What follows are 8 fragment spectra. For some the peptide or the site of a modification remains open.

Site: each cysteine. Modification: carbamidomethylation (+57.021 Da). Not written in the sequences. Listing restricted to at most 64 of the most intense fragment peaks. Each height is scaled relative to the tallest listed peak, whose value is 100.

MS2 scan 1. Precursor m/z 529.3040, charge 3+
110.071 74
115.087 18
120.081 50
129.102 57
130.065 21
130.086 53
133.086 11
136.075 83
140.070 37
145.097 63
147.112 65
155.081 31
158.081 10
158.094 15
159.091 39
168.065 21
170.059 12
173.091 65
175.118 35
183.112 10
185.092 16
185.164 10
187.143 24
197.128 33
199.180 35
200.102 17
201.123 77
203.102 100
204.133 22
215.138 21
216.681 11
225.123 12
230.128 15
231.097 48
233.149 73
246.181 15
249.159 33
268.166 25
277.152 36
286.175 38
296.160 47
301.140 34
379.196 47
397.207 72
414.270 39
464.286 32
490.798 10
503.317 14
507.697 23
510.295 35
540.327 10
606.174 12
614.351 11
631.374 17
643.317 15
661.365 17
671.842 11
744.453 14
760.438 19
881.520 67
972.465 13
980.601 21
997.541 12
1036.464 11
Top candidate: TEYLVVHLQGSLVK
Reliability: high, 99%
Next best: none
Precursor error: +1.7 ppm; Share of listed intensity explained: 32%; Backbone bonds with an ion: 9 of 13; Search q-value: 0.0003; Order not fixed by the main ion series: T1-E2, Y3-L4, G10-L12
What each peak is:
110.071 74 H immonium
115.087 18 unknown
120.081 50 unknown
129.102 57 y1-H2O
130.065 21 unknown
130.086 53 y1-NH3
133.086 11 unknown
136.075 83 Y immonium
140.070 37 unknown
145.097 63 unknown
147.112 65 y1
155.081 31 unknown
158.081 10 unknown
158.094 15 unknown
159.091 39 unknown
168.065 21 unknown
170.059 12 unknown
173.091 65 unknown
175.118 35 unknown
183.112 10 unknown
185.092 16 unknown
185.164 10 unknown
187.143 24 unknown
197.128 33 unknown
199.180 35 unknown
200.102 17 unknown
201.123 77 unknown
203.102 100 a2
204.133 22 unknown
215.138 21 y4-NH3²⁺
216.681 11 unknown
225.123 12 unknown
230.128 15 unknown
231.097 48 b2
233.149 73 unknown
246.181 15 y2
249.159 33 unknown
268.166 25 unknown
277.152 36 unknown
286.175 38 unknown
296.160 47 unknown
301.140 34 unknown
379.196 47 unknown
397.207 72 unknown
414.270 39 unknown
464.286 32 unknown
490.798 10 y9²⁺
503.317 14 y5
507.697 23 unknown
510.295 35 unknown
540.327 10 y10²⁺
606.174 12 unknown
614.351 11 y6-NH3
631.374 17 y6
643.317 15 unknown
661.365 17 unknown
671.842 11 unknown
744.453 14 y7
760.438 19 unknown
881.520 67 y8
972.465 13 unknown
980.601 21 unknown
997.541 12 unknown
1036.464 11 unknown

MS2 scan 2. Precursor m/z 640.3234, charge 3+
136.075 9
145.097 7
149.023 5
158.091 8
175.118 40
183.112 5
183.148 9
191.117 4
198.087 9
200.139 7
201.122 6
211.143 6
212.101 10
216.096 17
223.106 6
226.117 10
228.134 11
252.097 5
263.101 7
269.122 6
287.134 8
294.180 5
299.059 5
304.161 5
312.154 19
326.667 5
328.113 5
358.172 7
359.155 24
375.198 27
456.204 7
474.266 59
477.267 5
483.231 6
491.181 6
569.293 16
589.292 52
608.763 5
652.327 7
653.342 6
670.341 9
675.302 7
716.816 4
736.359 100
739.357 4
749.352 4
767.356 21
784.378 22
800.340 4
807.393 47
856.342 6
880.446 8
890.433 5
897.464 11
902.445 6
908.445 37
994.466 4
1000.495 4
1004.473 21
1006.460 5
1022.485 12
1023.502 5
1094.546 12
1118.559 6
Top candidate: KDDPLTNLNTAFDVAER
Reliability: high, 99%
Next best: none
Precursor error: +2.7 ppm; Share of listed intensity explained: 78%; Backbone bonds with an ion: 14 of 16; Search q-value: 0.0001; Order not fixed by the main ion series: K1-D3
What each peak is:
136.075 9 unknown
145.097 7 unknown
149.023 5 unknown
158.091 8 y1-NH3
175.118 40 y1
183.112 5 unknown
183.148 9 internal PL-CO
191.117 4 unknown
198.087 9 internal TN-H2O
200.139 7 internal NL-CO
201.122 6 unknown
211.143 6 internal PL
212.101 10 unknown
216.096 17 internal TN
223.106 6 unknown
226.117 10 b2-H2O
228.134 11 internal NL
252.097 5 unknown
263.101 7 internal FD
269.122 6 unknown
287.134 8 y2-NH3
294.180 5 unknown
299.059 5 unknown
304.161 5 y2
312.154 19 unknown
326.667 5 b6-H2O²⁺
328.113 5 internal DDP
358.172 7 y3-NH3
359.155 24 b3
375.198 27 y3
456.204 7 b4
474.266 59 y4
477.267 5 unknown
483.231 6 unknown
491.181 6 unknown
569.293 16 b5
589.292 52 y5
608.763 5 unknown
652.327 7 b6-H2O
653.342 6 unknown
670.341 9 b6
675.302 7 unknown
716.816 4 unknown
736.359 100 y6
739.357 4 unknown
749.352 4 unknown
767.356 21 b7-NH3
784.378 22 b7
800.340 4 unknown
807.393 47 y7
856.342 6 unknown
880.446 8 b8-NH3
890.433 5 y8-H2O
897.464 11 b8
902.445 6 unknown
908.445 37 y8
994.466 4 unknown
1000.495 4 unknown
1004.473 21 y9-H2O
1006.460 5 unknown
1022.485 12 y9
1023.502 5 unknown
1094.546 12 b10-H2O
1118.559 6 unknown

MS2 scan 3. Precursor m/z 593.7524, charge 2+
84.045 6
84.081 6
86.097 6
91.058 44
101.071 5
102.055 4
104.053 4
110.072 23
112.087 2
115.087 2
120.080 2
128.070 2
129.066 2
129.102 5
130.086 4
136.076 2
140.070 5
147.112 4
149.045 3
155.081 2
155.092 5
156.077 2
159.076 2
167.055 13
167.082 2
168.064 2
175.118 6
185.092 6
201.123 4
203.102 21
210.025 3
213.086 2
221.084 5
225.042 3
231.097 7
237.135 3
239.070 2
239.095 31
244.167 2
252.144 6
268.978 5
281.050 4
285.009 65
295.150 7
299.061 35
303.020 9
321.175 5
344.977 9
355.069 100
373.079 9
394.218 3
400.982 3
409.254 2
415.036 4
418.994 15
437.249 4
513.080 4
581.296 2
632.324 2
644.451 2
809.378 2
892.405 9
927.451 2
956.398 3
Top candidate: TEMEDLM[Oxidation]SSK
Reliability: medium, 70%
Next best: TEM[Oxidation]EDLMSSK (very low, 20%)
Same sequence; the site is what is uncertain.
What each peak is (first sequence):
84.045 6 E-H2O immonium
84.081 6 K-NH3 immonium
86.097 6 L/I immonium
91.058 44 unknown
101.071 5 unknown
102.055 4 E immonium
104.053 4 M immonium
110.072 23 unknown
112.087 2 unknown
115.087 2 unknown
120.080 2 unknown
128.070 2 unknown
129.066 2 unknown
129.102 5 y1-H2O
130.086 4 y1-NH3
136.076 2 unknown
140.070 5 unknown
147.112 4 y1
149.045 3 unknown
155.081 2 unknown
155.092 5 unknown
156.077 2 unknown
159.076 2 unknown
167.055 13 unknown
167.082 2 unknown
168.064 2 unknown
175.118 6 unknown
185.092 6 unknown
201.123 4 unknown
203.102 21 a2
210.025 3 unknown
213.086 2 b2-H2O
221.084 5 unknown
225.042 3 unknown
231.097 7 b2
237.135 3 unknown
239.070 2 unknown
239.095 31 unknown
244.167 2 unknown
252.144 6 unknown
268.978 5 unknown
281.050 4 unknown
285.009 65 unknown
295.150 7 unknown
299.061 35 unknown
303.020 9 unknown
321.175 5 y3
344.977 9 unknown
355.069 100 unknown
373.079 9 unknown
394.218 3 unknown
400.982 3 unknown
409.254 2 unknown
415.036 4 unknown
418.994 15 unknown
437.249 4 unknown
513.080 4 unknown
581.296 2 y5
632.324 2 y6-CH4SO
644.451 2 unknown
809.378 2 unknown
892.405 9 y8-CH4SO
927.451 2 unknown
956.398 3 y8

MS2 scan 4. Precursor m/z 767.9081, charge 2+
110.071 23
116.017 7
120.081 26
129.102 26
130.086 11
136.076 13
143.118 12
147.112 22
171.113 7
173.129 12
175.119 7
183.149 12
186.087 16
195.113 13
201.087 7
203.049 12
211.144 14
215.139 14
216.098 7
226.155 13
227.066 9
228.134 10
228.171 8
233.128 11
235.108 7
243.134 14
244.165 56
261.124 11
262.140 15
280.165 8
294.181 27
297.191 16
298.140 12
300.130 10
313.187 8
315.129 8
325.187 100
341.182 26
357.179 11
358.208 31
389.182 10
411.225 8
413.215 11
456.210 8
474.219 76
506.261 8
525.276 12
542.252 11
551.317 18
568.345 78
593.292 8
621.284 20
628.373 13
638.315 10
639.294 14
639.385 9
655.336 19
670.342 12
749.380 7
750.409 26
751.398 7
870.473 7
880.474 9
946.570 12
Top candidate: IENANLIPPVPDDK
Reliability: high, 99%
Next best: none
Precursor error: -1.4 ppm; Share of listed intensity explained: 35%; Backbone bonds with an ion: 8 of 13; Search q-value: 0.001; Order not fixed by the main ion series: I1-E2, A4-N5, I7-P8, P9-V10, P11-D12
What each peak is:
110.071 23 unknown
116.017 7 unknown
120.081 26 unknown
129.102 26 y1-H2O
130.086 11 y1-NH3
136.076 13 unknown
143.118 12 unknown
147.112 22 y1
171.113 7 unknown
173.129 12 unknown
175.119 7 unknown
183.149 12 unknown
186.087 16 unknown
195.113 13 unknown
201.087 7 unknown
203.049 12 unknown
211.144 14 unknown
215.139 14 a2
216.098 7 unknown
226.155 13 unknown
227.066 9 unknown
228.134 10 unknown
228.171 8 unknown
233.128 11 unknown
235.108 7 unknown
243.134 14 b2
244.165 56 unknown
261.124 11 unknown
262.140 15 y2
280.165 8 unknown
294.181 27 internal PPV
297.191 16 unknown
298.140 12 unknown
300.130 10 internal NAN
313.187 8 unknown
315.129 8 internal ENA
325.187 100 unknown
341.182 26 unknown
357.179 11 b3
358.208 31 unknown
389.182 10 unknown
411.225 8 unknown
413.215 11 internal NANL
456.210 8 y4-H2O
474.219 76 y4
506.261 8 internal PPVPD
525.276 12 unknown
542.252 11 b5
551.317 18 unknown
568.345 78 unknown
593.292 8 unknown
621.284 20 internal PPVPDD
628.373 13 unknown
638.315 10 b6-NH3
639.294 14 unknown
639.385 9 unknown
655.336 19 b6
670.342 12 y6
749.380 7 y7-H2O
750.409 26 b7-H2O
751.398 7 b7-NH3
870.473 7 unknown
880.474 9 y8
946.570 12 unknown

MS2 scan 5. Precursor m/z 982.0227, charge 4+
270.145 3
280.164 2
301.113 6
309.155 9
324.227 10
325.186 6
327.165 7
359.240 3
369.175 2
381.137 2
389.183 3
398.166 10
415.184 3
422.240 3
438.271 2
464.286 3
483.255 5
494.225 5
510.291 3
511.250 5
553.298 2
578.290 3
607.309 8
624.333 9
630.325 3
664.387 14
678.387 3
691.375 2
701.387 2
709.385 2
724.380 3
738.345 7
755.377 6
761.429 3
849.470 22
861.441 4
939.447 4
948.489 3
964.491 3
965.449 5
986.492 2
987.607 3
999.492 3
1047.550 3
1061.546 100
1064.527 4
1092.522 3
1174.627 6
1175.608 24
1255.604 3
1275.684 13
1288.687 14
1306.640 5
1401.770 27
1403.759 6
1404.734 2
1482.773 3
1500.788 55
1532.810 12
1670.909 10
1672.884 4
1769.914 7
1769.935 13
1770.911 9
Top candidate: ADNPLLMPSTEPLVHSVQLLPTAPQTLPDGQPAHLAR
Reliability: fairly high, 90%
Next best: none
Precursor error: +1.3 ppm; Share of listed intensity explained: 66%; Backbone bonds with an ion: 17 of 36; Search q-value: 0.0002; Order not fixed by the main ion series: A1-N3, P8-S9, T10-L20, T22-A23, G30-Q31, P32-H34, L35-R37
What each peak is:
270.145 3 internal PTA
280.164 2 unknown
301.113 6 b3
309.155 9 internal PQT-H2O
324.227 10 internal PLL
325.186 6 internal NPL
327.165 7 internal PQT
359.240 3 y3
369.175 2 unknown
381.137 2 b4-NH3
389.183 3 unknown
398.166 10 b4
415.184 3 internal PSTE
422.240 3 unknown
438.271 2 internal NPLL
464.286 3 unknown
483.255 5 a5
494.225 5 b5-NH3
510.291 3 unknown
511.250 5 b5
553.298 2 unknown
578.290 3 unknown
607.309 8 b6-NH3
624.333 9 b6
630.325 3 unknown
664.387 14 y6
678.387 3 unknown
691.375 2 unknown
701.387 2 unknown
709.385 2 unknown
724.380 3 unknown
738.345 7 b7-NH3
755.377 6 b7
761.429 3 unknown
849.470 22 y8
861.441 4 unknown
939.447 4 b9
948.489 3 unknown
964.491 3 y9
965.449 5 unknown
986.492 2 unknown
987.607 3 unknown
999.492 3 unknown
1047.550 3 unknown
1061.546 100 y10
1064.527 4 unknown
1092.522 3 unknown
1174.627 6 y11
1175.608 24 unknown
1255.604 3 unknown
1275.684 13 y12
1288.687 14 unknown
1306.640 5 unknown
1401.770 27 unknown
1403.759 6 y13
1404.734 2 unknown
1482.773 3 y14-H2O
1500.788 55 y14
1532.810 12 unknown
1670.909 10 unknown
1672.884 4 y16
1769.914 7 unknown
1769.935 13 y17
1770.911 9 unknown

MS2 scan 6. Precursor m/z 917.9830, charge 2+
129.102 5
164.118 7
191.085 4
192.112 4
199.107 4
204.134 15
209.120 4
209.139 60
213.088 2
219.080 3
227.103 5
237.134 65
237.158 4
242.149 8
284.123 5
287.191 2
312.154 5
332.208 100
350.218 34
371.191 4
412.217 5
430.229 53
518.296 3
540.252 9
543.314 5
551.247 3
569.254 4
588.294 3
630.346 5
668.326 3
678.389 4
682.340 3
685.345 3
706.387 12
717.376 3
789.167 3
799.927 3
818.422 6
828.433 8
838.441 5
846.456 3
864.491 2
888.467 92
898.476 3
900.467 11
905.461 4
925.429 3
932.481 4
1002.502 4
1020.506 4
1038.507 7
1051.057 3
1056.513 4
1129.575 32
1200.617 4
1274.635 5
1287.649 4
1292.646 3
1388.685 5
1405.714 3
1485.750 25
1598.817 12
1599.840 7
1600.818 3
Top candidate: HVLPTSAPDVTSSLPEGK
Reliability: high, 99%
Next best: none
Precursor error: +2.3 ppm; Share of listed intensity explained: 69%; Backbone bonds with an ion: 12 of 17; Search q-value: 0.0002; Order not fixed by the main ion series: H1-V2, P8-V10, P15-E16, G17-K18
What each peak is:
129.102 5 y1-H2O
164.118 7 unknown
191.085 4 unknown
192.112 4 unknown
199.107 4 internal PT
204.134 15 y2
209.120 4 unknown
209.139 60 a2
213.088 2 internal PD
219.080 3 unknown
227.103 5 internal PE
237.134 65 b2
237.158 4 unknown
242.149 8 unknown
284.123 5 internal APD
287.191 2 unknown
312.154 5 internal PDV
332.208 100 b3-H2O
350.218 34 b3
371.191 4 unknown
412.217 5 y4-H2O
430.229 53 y4
518.296 3 unknown
540.252 9 unknown
543.314 5 y5
551.247 3 unknown
569.254 4 internal PTSAPD
588.294 3 unknown
630.346 5 y6
668.326 3 unknown
678.389 4 a7
682.340 3 unknown
685.345 3 unknown
706.387 12 b7
717.376 3 y7
789.167 3 unknown
799.927 3 unknown
818.422 6 y8
828.433 8 unknown
838.441 5 unknown
846.456 3 unknown
864.491 2 unknown
888.467 92 unknown
898.476 3 unknown
900.467 11 b9-H2O
905.461 4 unknown
925.429 3 unknown
932.481 4 unknown
1002.502 4 unknown
1020.506 4 unknown
1038.507 7 unknown
1051.057 3 unknown
1056.513 4 unknown
1129.575 32 y11
1200.617 4 y12
1274.635 5 b13-H2O
1287.649 4 y13
1292.646 3 b13
1388.685 5 y14
1405.714 3 b14
1485.750 25 y15
1598.817 12 y16
1599.840 7 unknown
1600.818 3 unknown

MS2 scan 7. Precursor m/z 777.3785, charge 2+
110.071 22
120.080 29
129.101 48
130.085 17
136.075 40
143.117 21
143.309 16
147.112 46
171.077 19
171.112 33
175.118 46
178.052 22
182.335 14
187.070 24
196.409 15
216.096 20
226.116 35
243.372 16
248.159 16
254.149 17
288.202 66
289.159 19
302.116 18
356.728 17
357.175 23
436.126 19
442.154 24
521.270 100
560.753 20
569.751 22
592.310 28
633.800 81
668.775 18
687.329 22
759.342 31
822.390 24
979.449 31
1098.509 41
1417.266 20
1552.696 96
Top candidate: VAEGVFETEAPGGYK
Reliability: high, 98%
Next best: none
Precursor error: +1.0 ppm; Share of listed intensity explained: 39%; Backbone bonds with an ion: 7 of 14; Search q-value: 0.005; Order not fixed by the main ion series: V1-A2, E3-G4, F6-E7, T8-E9, P11-Y14
What each peak is:
110.071 22 unknown
120.080 29 F immonium
129.101 48 y1-H2O
130.085 17 y1-NH3
136.075 40 Y immonium
143.117 21 a2
143.309 16 unknown
147.112 46 y1
171.077 19 unknown
171.112 33 b2
175.118 46 unknown
178.052 22 unknown
182.335 14 unknown
187.070 24 unknown
196.409 15 unknown
216.096 20 unknown
226.116 35 internal APG
243.372 16 unknown
248.159 16 unknown
254.149 17 unknown
288.202 66 unknown
289.159 19 unknown
302.116 18 unknown
356.728 17 unknown
357.175 23 b4
436.126 19 unknown
442.154 24 unknown
521.270 100 y5
560.753 20 unknown
569.751 22 unknown
592.310 28 y6
633.800 81 unknown
668.775 18 unknown
687.329 22 unknown
759.342 31 unknown
822.390 24 y8
979.449 31 unknown
1098.509 41 y10
1417.266 20 unknown
1552.696 96 unknown

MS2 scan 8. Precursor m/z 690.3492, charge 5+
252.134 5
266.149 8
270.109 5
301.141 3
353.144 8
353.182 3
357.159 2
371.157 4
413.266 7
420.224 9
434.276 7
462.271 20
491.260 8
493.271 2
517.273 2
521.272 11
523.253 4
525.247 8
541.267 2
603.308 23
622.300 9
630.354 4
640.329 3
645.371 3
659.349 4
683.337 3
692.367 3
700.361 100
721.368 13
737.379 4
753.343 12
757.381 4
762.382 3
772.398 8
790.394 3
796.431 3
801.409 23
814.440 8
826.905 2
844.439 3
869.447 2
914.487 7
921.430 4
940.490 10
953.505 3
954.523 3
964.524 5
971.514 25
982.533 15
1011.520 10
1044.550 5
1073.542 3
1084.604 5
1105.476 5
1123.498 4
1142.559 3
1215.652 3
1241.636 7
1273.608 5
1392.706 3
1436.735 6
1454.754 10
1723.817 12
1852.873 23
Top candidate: GAMPPAPVPPGTPAPPGPAAMMPDGTLGLTPPTTER
Reliability: fairly high, 90%
Next best: none
Precursor error: +1.7 ppm; Share of listed intensity explained: 60%; Backbone bonds with an ion: 13 of 35; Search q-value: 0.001; Order not fixed by the main ion series: G1-P4, P5-A6, P9-T12, P13-A14, P15-M22, P23-T26, P32-R36
What each peak is:
252.134 5 internal PPG
266.149 8 internal PPA
270.109 5 internal PDG
301.141 3 unknown
353.144 8 unknown
353.182 3 internal PPGT
357.159 2 b4
371.157 4 internal PDGT
413.266 7 unknown
420.224 9 internal PAPPG
434.276 7 unknown
462.271 20 internal PPAPV
491.260 8 internal PPGPAA
493.271 2 unknown
517.273 2 internal PAPPGP
521.272 11 internal PPGTPA
523.253 4 unknown
525.247 8 b6
541.267 2 unknown
603.308 23 y5
622.300 9 b7
630.354 4 unknown
640.329 3 unknown
645.371 3 unknown
659.349 4 unknown
683.337 3 y6-NH3
692.367 3 unknown
700.361 100 y6
721.368 13 b8
737.379 4 unknown
753.343 12 unknown
757.381 4 unknown
762.382 3 unknown
772.398 8 unknown
790.394 3 unknown
796.431 3 unknown
801.409 23 y7
814.440 8 unknown
826.905 2 unknown
844.439 3 unknown
869.447 2 unknown
914.487 7 y8
921.430 4 unknown
940.490 10 unknown
953.505 3 y9-H2O
954.523 3 unknown
964.524 5 unknown
971.514 25 y9
982.533 15 unknown
1011.520 10 unknown
1044.550 5 unknown
1073.542 3 b12
1084.604 5 y10
1105.476 5 unknown
1123.498 4 unknown
1142.559 3 unknown
1215.652 3 unknown
1241.636 7 b14
1273.608 5 unknown
1392.706 3 unknown
1436.735 6 y14-H2O
1454.754 10 y14
1723.817 12 unknown
1852.873 23 unknown

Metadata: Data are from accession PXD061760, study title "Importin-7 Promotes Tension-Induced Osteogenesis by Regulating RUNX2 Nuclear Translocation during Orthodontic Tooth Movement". Material from Rattus norvegicus was analysed. The study asks how the nuclear transport receptor importin-7 (IPO7) promotes tension-induced osteogenesis during orthodontic tooth movement. Rat bone marrow mesenchymal stem cells (BMSCs) under cyclic tensile strain were lysed, IPO7 was immunoprecipitated with an IgG control, and the co-precipitated proteins were identified by LC-MS/MS. The protease used was trypsin. Analysis was carried out on Q Exactive. These are deconvoluted peaks, so an ion of higher charge, the precursor included, can appear at its 1+ m/z.